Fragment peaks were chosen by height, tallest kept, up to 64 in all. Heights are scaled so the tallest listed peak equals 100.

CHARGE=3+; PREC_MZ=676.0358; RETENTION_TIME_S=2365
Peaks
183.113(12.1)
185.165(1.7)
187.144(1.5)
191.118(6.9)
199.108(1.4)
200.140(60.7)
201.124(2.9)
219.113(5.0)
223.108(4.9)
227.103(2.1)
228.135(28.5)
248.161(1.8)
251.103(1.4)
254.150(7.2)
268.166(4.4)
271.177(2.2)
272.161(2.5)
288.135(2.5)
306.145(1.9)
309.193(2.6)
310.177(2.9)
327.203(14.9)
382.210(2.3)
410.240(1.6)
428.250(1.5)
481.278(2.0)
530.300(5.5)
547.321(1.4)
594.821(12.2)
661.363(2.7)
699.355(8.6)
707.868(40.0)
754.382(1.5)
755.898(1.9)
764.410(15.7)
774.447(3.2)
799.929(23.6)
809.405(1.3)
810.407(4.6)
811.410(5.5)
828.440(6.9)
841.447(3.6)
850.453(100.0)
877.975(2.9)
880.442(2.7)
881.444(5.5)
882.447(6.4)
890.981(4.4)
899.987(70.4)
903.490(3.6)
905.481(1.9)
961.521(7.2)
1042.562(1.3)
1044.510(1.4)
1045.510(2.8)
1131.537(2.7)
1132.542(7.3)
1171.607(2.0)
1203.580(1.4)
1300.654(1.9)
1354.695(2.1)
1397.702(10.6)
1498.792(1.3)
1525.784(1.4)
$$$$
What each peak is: 547.321 [y5] | 661.363 [y6 +N] | 774.447 [y7 +I] | 903.490 [y8 +E] | 530.300 [y9^2 +R] | 594.821 [y10^2 +E] | 707.868 [y12^2 +PE] | 764.410 [y13^2 +L] | 799.929 [y14^2 +A] | 850.453 [y15^2 +T] | 899.987 [y16^2 +V] | 228.135 [b2 +NL] | 327.203 [b3 +V] | 428.250 [b4 +T] | 271.177 [y2-17] | 1042.562 [y9-17] | 1171.607 [y10-17] | 1300.654 [y11-17] | 1397.702 [y12-17] | 699.355 [y12-17^2] | 755.898 [y13-17^2] | 841.447 [y15-18^2] | 890.981 [y16-18^2] | 309.193 [b3-18] | 310.177 [b3-17] | 410.240 [b4-18] | 481.278 [b5-18] | 200.140 [a2] | 183.113 [int VT-18] | 199.108 [int PE-28] | 201.124 [int VT] | 227.103 [int PE] | 254.150 [int VTA-18] | 272.161 [int VTA]
Matches:
  NLVTALPEEREINSATIR [very strong]
Elemental formula: C86H148N26O30 | Calculated mass: 2025.0855 Da | Precursor error: +0.1 ppm | Share of listed intensity explained: 82% | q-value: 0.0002 | Source protein: Cell shape-determining protein MreB (mreB-1, Q8KEY5) | Protein positions: 233-250 | Measured neutral mass: 2025.086 Da | Stretches of unproven order: N1-L2, P7-E8, S14-R18

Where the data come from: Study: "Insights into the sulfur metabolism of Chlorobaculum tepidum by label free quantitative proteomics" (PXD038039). The biological material was derived from Chlorobaculum tepidum TLS. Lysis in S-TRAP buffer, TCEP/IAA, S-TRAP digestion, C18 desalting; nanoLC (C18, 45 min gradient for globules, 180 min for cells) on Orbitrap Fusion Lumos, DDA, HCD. Recorded for this sample: material: extracellular sulfur globules; time: 40 hours post incubation. The proteins underwent trypsin digestion. Fragmentation was carried out by HCD.